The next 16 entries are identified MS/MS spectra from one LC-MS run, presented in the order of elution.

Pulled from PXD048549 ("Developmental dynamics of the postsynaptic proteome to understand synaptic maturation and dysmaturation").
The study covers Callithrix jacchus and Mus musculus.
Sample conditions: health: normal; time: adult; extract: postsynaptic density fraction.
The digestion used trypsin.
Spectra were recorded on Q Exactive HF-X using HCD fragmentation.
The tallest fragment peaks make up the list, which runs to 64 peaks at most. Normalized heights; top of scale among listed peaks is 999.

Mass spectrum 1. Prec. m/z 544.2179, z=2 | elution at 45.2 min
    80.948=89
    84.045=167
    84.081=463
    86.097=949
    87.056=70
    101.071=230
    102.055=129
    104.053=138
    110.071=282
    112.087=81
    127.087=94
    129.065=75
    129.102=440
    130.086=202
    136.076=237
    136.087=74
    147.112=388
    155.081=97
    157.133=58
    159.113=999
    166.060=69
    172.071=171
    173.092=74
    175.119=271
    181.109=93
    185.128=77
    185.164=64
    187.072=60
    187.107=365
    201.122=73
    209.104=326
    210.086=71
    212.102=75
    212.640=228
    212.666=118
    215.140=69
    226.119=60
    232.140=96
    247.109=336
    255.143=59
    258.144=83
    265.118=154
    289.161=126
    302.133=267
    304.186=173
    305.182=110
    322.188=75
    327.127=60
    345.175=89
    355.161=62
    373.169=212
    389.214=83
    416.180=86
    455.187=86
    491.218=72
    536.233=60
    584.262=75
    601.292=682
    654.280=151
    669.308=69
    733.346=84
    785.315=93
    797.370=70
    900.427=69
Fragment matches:
y1 +R	175.119
y2 +N	289.161
y4 +SD	491.218
y5 +Y	654.280
y6 +M	785.315
b2 +GN	172.071
imm N	87.056
imm M	104.053
imm R-NH3	112.087
imm Y	136.076
Candidate sequences:
* GNMMYSDNR (good)

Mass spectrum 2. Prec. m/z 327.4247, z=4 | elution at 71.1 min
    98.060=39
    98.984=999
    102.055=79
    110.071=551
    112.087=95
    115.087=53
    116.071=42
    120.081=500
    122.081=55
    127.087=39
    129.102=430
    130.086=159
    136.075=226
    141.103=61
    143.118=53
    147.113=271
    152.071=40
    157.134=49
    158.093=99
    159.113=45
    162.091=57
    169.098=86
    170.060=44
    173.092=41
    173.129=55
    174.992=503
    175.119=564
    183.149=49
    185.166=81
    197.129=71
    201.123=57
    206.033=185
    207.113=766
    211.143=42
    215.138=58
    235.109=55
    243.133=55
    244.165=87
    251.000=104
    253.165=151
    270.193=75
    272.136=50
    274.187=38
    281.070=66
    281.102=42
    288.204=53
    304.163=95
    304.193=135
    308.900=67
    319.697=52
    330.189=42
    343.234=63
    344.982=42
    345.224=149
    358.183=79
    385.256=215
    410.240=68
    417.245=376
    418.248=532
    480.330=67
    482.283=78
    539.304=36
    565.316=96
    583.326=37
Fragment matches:
y1 +R	175.119
y2 +V	274.187
y3 +A	345.224
y4 +H	482.283
b4	358.183
y1-NH3	158.093
a4	330.189
imm H	110.071
imm R-NH3	112.087
Candidate sequences:
* RGSGKDSHHAVR (good)

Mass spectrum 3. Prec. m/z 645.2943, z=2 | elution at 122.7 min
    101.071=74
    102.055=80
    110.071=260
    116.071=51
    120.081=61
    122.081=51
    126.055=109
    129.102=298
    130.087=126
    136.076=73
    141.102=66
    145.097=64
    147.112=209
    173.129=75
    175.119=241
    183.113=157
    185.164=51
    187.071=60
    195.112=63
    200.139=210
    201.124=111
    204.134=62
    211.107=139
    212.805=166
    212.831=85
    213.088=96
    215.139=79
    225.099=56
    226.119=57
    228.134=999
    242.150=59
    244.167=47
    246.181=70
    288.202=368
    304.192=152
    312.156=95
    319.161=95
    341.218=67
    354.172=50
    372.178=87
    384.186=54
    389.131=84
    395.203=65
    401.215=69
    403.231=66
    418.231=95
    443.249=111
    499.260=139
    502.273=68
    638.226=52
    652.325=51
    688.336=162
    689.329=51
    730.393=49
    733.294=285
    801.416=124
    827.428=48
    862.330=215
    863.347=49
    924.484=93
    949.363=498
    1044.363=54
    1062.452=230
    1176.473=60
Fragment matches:
y1 +R	175.119
y3 +PE	401.215
y6 +GNC[Carboxymethyl]	733.294
y7 +E	862.330
y8 +S	949.363
y9 +I	1062.452
b2 +IN	228.134
b3 +I	341.218
y3-NH3	384.186
b2-NH3	211.107
a2	200.139
imm E	102.055
Candidate sequences:
* INISEGNC[Carboxymethyl]PER (firm)

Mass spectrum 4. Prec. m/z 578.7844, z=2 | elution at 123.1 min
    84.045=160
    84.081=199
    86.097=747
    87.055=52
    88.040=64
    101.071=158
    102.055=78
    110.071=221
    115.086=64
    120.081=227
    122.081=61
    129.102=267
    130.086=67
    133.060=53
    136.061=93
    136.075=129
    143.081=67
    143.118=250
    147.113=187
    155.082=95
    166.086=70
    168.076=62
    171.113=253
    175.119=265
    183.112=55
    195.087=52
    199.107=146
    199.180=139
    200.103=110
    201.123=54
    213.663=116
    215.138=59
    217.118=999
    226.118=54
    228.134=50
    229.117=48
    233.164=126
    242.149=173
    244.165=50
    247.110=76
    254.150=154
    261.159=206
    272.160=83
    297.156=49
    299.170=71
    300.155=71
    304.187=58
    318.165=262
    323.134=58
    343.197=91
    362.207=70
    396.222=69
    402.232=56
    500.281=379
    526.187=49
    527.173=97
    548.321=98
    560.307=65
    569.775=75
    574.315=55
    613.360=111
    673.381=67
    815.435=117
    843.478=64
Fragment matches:
y1 +R	175.119
y4 +PLD	500.281
y5 +I	613.360
b2 +QA	200.103
b5-H2O	526.187
b5-NH3	527.173
a1	101.071
prec-H2O^2	569.775
imm Q-NH3	84.045
imm L/I	86.097
imm N	87.055
imm D	88.040
Candidate sequences:
* QADNDIPLDR (good)

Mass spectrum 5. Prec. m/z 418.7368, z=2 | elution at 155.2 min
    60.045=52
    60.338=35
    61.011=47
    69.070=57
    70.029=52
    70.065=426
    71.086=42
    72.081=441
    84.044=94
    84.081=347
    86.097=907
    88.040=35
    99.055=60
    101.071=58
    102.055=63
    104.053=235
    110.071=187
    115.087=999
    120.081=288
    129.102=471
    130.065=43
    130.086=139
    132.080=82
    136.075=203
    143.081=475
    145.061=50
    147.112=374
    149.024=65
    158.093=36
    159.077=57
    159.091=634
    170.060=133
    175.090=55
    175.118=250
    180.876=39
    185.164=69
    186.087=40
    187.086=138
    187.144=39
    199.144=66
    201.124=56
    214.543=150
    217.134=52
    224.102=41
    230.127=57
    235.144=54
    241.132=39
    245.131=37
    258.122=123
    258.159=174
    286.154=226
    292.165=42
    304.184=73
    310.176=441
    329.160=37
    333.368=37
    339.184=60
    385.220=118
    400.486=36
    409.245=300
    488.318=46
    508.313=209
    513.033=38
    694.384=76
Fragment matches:
y1 +K	147.112
y2 +Y	310.176
y3 +V	409.245
y4 +V	508.313
b2 +AA	143.081
b3 +W	329.160
y1-H2O	129.102
y1-NH3	130.086
y2-H2O	292.165
y5-NH3^2	339.184
a2	115.087
internal VV	199.144
internal AW-CO	230.127
internal AW	258.122
internal WV-CO	258.159
internal WV	286.154
internal WVV	385.220
imm V	72.081
imm K-NH3	84.081
imm Y	136.075
imm W	159.091
Candidate sequences:
* AAWVVYK (firm)

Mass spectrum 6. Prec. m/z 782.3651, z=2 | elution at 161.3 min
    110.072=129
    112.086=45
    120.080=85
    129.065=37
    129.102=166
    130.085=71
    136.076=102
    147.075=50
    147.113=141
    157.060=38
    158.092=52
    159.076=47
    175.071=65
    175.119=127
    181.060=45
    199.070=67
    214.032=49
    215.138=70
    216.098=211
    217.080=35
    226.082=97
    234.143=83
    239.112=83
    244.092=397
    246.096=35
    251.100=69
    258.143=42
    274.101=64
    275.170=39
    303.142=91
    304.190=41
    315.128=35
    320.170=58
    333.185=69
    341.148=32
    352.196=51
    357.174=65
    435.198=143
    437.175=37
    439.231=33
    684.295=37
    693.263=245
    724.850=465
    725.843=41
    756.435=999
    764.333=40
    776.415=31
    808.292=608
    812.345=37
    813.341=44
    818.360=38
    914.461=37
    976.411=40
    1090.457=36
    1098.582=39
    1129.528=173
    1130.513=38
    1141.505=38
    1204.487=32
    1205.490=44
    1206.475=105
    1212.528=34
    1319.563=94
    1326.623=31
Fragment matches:
y1 +R	175.119
y7	756.435
y10 +PC[Carboxymethyl]D	1129.528
y12^2 +YR	724.850
b3 +DYR	435.198
b5 +PC[Carboxymethyl]	693.263
b6 +D	808.292
y1-NH3	158.092
a2	251.100
internal YR	320.170
internal DPQ	341.148
imm R-NH3	112.086
imm Y	136.076
Candidate sequences:
* DYRPC[Carboxymethyl]DPQLVSGR (good)

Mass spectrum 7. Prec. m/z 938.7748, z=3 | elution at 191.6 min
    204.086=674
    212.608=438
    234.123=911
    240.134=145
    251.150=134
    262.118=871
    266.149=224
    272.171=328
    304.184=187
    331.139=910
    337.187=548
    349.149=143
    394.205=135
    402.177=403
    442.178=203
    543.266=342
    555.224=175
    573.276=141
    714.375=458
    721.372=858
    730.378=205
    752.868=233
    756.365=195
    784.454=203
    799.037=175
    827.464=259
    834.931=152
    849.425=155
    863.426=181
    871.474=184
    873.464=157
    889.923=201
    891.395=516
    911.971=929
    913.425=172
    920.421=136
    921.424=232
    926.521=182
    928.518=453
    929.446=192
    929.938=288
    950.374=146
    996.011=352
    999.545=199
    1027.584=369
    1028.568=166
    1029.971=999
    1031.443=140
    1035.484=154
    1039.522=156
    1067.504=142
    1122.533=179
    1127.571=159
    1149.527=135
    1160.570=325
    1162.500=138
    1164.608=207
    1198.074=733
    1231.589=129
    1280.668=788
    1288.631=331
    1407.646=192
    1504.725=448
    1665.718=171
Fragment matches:
y2 +PR	272.171
y6	721.372
y7 +Q	849.425
y9 +SW	1122.533
y13	1504.725
y13^2	752.868
y14 +C[Carboxymethyl]	1665.718
y18^2	1029.971
y21^2 +PAA	1149.527
y22^2 +P	1198.074
b2 +NF	262.118
b3 +S	349.149
b8	756.365
b14	1407.646
b3-H2O	331.139
b4-H2O	402.177
a2	234.123
internal PAA	240.134
internal APP	266.149
internal APPA	337.187
internal PPAQ	394.205
internal PPAQC[Carboxymethyl]	555.224
Candidate sequences:
* NFSAPPAAPPAQC[Carboxymethyl]PPSTSWQPQSHPR (good)

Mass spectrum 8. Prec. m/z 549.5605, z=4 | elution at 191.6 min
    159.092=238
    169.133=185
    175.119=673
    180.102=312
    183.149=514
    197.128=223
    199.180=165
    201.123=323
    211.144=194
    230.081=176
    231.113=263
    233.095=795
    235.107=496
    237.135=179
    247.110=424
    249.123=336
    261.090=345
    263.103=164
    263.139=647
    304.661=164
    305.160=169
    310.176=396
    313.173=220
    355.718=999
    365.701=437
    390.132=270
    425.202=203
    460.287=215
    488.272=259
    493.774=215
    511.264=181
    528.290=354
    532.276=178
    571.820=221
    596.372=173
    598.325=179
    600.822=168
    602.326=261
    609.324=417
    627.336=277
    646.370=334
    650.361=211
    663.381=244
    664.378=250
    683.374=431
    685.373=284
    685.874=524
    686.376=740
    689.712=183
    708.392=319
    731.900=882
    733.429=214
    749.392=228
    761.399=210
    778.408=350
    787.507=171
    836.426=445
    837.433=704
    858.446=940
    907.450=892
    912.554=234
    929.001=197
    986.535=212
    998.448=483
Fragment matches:
y1 +R	175.119
y10^2	598.325
y12^2 +GL	683.374
y13^2 +P	731.900
y13^3	488.272
y17^2	929.001
y19^3 +PI	689.712
b6	596.372
b7 +H	733.429
b12-H2O^2	600.822
Candidate sequences:
* KPIGSLHPGLGC[Carboxymethyl]VLSLPHRR (good)

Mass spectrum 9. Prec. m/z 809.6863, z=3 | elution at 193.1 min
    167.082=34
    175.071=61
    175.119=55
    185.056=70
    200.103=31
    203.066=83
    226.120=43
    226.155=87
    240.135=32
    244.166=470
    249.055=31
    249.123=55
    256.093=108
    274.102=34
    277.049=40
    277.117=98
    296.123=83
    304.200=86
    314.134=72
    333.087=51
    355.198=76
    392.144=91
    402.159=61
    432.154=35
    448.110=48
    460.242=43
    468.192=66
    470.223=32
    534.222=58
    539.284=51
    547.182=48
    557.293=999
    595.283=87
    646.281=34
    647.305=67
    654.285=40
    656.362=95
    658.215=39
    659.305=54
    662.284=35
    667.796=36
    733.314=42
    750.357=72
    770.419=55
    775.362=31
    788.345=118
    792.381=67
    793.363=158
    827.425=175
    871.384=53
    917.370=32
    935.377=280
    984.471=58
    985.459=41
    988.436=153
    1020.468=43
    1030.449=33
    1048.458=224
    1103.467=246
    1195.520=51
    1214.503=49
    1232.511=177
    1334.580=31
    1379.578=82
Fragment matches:
y2 +PK	244.166
y4 +SE	460.242
y5 +P	557.293
y6 +V	656.362
y8 +GN	827.425
y9 +C[Carboxymethyl]	988.436
y10 +D	1103.467
y11 +E	1232.511
y12 +F	1379.578
b2 +DS	203.066
b3 +A	274.102
b4 +Q	402.159
b6 +KE	659.305
b7 +E	788.345
b8 +M[Oxidation]	935.377
b8^2	468.192
b9 +I	1048.458
b10 +F	1195.520
y2-H2O	226.155
y3-H2O	355.198
y5-H2O	539.284
y11-H2O	1214.503
b2-H2O	185.056
b3-H2O	256.093
b8-CH4SO	871.384
b8-H2O	917.370
b9-H2O	1030.449
a2	175.071
a9	1020.468
internal AQ	200.103
internal DC[Carboxymethyl]-CO	249.055
internal FE-CO	249.123
internal DC[Carboxymethyl]	277.049
internal FE	277.117
internal PSE-H2O	296.123
internal PSE	314.134
internal C[Carboxymethyl]GN	333.087
internal FED	392.144
internal C[Carboxymethyl]GNV	432.154
internal DC[Carboxymethyl]GN	448.110
internal KEEM[Oxidation]	534.222
Candidate sequences:
* DSAQKEEM[Oxidation]IFEDC[Carboxymethyl]GNVPSEPK (firm)

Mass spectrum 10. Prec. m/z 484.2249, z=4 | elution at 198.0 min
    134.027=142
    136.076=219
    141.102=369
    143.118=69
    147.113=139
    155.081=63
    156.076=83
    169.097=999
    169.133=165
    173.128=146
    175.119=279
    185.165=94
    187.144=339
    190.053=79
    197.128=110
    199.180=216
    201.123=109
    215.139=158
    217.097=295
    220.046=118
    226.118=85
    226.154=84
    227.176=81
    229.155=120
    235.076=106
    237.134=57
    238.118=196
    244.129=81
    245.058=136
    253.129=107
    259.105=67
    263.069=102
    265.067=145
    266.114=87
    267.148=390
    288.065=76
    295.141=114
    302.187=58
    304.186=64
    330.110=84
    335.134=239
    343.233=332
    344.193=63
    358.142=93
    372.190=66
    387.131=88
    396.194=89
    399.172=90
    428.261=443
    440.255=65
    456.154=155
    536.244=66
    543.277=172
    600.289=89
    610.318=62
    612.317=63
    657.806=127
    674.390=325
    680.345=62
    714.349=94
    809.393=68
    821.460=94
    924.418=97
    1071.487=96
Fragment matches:
y1 +R	175.119
y4 +GPV	428.261
y6 +HD	680.345
y7 +E	809.393
y8 +D	924.418
y9 +F	1071.487
y9^2	536.244
y10^2 +K	600.289
y11^2 +D	657.806
y12^2 +I	714.349
y7-H2O^2	396.194
a2	265.067
Candidate sequences:
* MC[Carboxymethyl]TLIDKFDEHDGPVR (firm)

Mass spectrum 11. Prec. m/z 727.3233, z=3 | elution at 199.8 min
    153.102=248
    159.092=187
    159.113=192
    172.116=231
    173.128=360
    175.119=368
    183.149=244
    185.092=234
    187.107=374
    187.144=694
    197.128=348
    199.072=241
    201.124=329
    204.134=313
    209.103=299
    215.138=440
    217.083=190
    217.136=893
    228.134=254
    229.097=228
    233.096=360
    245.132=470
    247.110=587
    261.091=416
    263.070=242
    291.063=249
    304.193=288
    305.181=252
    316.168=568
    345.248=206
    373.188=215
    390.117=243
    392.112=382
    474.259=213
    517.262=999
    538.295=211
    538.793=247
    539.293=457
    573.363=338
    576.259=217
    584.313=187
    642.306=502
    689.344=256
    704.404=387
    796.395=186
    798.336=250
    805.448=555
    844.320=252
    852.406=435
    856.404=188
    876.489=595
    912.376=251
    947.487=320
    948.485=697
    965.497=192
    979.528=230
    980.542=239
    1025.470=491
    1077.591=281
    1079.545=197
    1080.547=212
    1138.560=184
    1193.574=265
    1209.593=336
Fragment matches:
y3 +VVK	345.248
y3^2	173.128
y5 +EV	573.363
y6 +M	704.404
y7 +T	805.448
y8 +A	876.489
b2 +C[Carboxymethyl]E	291.063
b7	844.320
a2	263.070
Candidate sequences:
* C[Carboxymethyl]EVM[Oxidation]HGIEDSEATMEVVVK (good)

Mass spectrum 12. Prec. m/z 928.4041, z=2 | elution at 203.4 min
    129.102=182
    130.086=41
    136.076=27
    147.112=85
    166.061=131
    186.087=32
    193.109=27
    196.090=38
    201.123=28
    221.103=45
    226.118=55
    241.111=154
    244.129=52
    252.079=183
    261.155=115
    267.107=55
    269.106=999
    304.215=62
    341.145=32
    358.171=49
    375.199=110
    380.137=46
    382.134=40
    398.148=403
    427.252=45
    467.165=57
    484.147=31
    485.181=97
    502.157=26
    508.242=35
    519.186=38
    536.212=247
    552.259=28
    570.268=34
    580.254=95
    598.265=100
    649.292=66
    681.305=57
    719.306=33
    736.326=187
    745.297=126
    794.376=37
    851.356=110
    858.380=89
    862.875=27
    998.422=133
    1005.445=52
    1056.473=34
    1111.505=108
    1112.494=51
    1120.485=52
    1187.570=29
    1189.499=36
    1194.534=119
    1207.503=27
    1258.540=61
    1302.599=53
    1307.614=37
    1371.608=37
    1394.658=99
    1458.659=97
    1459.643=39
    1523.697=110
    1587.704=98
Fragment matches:
y1 +K	147.112
y2 +N	261.155
y3 +N	375.199
y4 +C[Carboxymethyl]	536.212
y5 +I	649.292
y6 +S	736.326
y7 +D	851.356
y8 +F	998.422
y9 +L	1111.505
y10 +M[Oxidation]	1258.540
y11 +L	1371.608
y12 +S	1458.659
y13 +E	1587.704
y14^2 +H	862.875
b2 +MH	269.106
b3 +E	398.148
b4 +S	485.181
b5 +L	598.265
b6 +M[Oxidation]	745.297
b7 +L	858.380
b8 +F	1005.445
b9 +D	1120.485
b10 +S	1207.503
y1-H2O	129.102
y1-NH3	130.086
y2-NH3	244.129
y3-NH3	358.171
y4-NH3	519.186
y6-NH3	719.306
y12-CH4SO	1394.658
y13-CH4SO	1523.697
b3-H2O	380.137
b4-H2O	467.165
b5-H2O	580.254
b6-CH4SO	681.305
b9-CH4SO	1056.473
b10-H2O	1189.499
b11-H2O	1302.599
a2	241.111
a5	570.268
internal SL	201.123
internal HE	267.107
Candidate sequences:
* MHESLM[Oxidation]LFDSIC[Carboxymethyl]NNK (firm)

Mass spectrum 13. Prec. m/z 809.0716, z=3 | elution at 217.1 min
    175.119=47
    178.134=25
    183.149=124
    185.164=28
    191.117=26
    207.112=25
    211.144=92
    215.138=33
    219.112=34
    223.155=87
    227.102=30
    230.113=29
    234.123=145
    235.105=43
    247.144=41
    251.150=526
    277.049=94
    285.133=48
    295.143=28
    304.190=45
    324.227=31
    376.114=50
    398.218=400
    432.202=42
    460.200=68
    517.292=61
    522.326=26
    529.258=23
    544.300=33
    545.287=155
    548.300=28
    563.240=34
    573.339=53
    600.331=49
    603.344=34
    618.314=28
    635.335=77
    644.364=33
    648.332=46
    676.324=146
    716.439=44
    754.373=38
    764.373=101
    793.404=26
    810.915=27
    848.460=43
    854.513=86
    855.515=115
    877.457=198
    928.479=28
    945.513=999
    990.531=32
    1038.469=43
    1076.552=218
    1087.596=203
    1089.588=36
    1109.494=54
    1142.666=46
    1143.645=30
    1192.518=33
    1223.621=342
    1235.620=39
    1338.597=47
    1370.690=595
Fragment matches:
y5	548.300
y6 +S	635.335
y7 +E	764.373
y9 +II	990.531
y10 +P	1087.596
y10^2	544.300
b5	603.344
b6 +L	716.439
b7 +C[Carboxymethyl]	877.457
b8 +C[Carboxymethyl]	1038.469
b9 +A	1109.494
b11 +TQ	1338.597
y6-NH3	618.314
y13-NH3	1370.690
b10-H2O	1192.518
internal PII	324.227
Candidate sequences:
* KLDVFLC[Carboxymethyl]C[Carboxymethyl]ATQPIIESSSNIK (firm)

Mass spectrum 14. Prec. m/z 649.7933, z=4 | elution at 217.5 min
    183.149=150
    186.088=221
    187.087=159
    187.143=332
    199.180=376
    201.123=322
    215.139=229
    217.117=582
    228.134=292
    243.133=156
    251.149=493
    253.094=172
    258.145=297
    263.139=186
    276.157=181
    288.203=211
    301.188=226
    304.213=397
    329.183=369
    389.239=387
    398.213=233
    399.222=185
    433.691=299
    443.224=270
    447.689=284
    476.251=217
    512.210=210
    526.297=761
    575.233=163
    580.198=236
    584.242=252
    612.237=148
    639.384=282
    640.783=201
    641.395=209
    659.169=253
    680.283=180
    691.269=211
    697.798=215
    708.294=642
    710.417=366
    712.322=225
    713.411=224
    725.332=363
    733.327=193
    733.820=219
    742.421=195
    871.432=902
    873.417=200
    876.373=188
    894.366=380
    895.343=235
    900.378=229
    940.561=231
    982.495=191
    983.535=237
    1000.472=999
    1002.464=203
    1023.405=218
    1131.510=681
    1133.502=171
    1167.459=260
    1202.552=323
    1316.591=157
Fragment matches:
y2 +EK	276.157
y3 +L	389.239
y4 +H	526.297
y5 +L	639.384
y6 +A	710.417
y7 +C[Carboxymethyl]	871.432
y8 +E	1000.472
y9 +M	1131.510
y10 +A	1202.552
y11 +N	1316.591
b6	708.294
b7 +W	894.366
b7^2	447.689
b8 +E	1023.405
b8^2	512.210
b10 +SG	1167.459
b10^2	584.242
b11^2 +L	640.783
b12^2 +N	697.798
b13^2 +A	733.327
y2-H2O	258.145
b6-NH3	691.269
b7-H2O	876.373
b10-H2O^2	575.233
internal NA	186.088
internal LE-CO	215.139
internal LN	228.134
internal LE	243.133
internal LH	251.149
internal DH	253.094
internal PDHDD	580.198
Candidate sequences:
* KPDHDDWESGLNAMEC[Carboxymethyl]ALHLEK (firm)

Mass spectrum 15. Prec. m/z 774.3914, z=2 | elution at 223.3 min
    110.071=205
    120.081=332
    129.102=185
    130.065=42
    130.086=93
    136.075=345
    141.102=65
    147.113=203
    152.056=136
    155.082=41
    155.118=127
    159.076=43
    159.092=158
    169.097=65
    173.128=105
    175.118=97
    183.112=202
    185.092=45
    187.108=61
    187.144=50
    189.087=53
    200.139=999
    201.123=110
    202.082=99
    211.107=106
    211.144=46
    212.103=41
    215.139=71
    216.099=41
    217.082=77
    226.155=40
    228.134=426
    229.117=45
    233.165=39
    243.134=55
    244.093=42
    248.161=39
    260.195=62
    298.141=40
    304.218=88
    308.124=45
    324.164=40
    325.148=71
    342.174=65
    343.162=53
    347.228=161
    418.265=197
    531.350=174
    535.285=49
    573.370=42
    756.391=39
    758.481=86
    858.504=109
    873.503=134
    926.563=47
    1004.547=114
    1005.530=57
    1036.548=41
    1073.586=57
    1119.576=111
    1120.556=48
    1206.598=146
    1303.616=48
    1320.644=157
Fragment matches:
y1 +K	147.113
y2 +L	260.195
y3 +S	347.228
y4 +A	418.265
y5 +L	531.350
y7 +NI	758.481
y8 +D	873.503
y9 +M	1004.547
y10 +D	1119.576
y11 +S	1206.598
y12 +N	1320.644
b2 +NL	228.134
b3 +N	342.174
y1-H2O	129.102
y1-NH3	130.086
y12-NH3	1303.616
b2-NH3	211.107
b3-H2O	324.164
b3-NH3	325.148
a2	200.139
internal AS	159.076
internal SL-CO	173.128
internal SL-H2O	183.112
internal SL	201.123
internal NS	202.082
internal DNI	343.162
Candidate sequences:
* NLNSDMDNILASLK (firm)

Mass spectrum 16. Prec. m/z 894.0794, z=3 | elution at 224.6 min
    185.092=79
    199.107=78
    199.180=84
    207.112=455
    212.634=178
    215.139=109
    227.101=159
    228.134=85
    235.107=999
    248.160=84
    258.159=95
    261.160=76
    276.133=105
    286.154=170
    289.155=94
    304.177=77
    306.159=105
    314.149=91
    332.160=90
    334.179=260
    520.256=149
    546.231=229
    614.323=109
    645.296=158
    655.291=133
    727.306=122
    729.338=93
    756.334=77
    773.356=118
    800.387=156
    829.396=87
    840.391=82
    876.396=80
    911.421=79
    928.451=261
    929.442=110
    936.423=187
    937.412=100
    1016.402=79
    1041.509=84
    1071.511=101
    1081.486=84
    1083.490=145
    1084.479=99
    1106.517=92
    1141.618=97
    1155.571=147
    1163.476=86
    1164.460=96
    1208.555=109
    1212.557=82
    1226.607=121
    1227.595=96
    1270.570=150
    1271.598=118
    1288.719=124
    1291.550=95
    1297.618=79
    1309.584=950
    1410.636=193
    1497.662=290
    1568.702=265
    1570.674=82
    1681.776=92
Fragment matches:
y2 +TK	248.160
y4 +C[Carboxymethyl]H	546.231
y5 +V	645.296
y6 +Q	773.356
y7 +Y	936.423
y8 +F	1083.490
y10 +PE	1309.584
y10^2	655.291
y11 +T	1410.636
y12 +S	1497.662
y13 +A	1568.702
y14 +L	1681.776
b2 +YA	235.107
b3 +V	334.179
b4 +W	520.256
b12	1270.570
y5-H2O^2	314.149
y6-NH3	756.334
a2	207.112
internal TP	199.107
internal PE	227.101
internal QV	228.134
internal VW-CO	258.159
internal VW	286.154
internal SML	332.160
Candidate sequences:
* YAVWFGGSMLASTPEFYQVC[Carboxymethyl]HTK (firm)
Probable second peptide in the scan: LLNNGDKWEAEIAANIQADYLYR/3 at m/z 894.12, with y4 614.323, y6 800.387, y7 928.451, y9 1155.571, y10 1226.607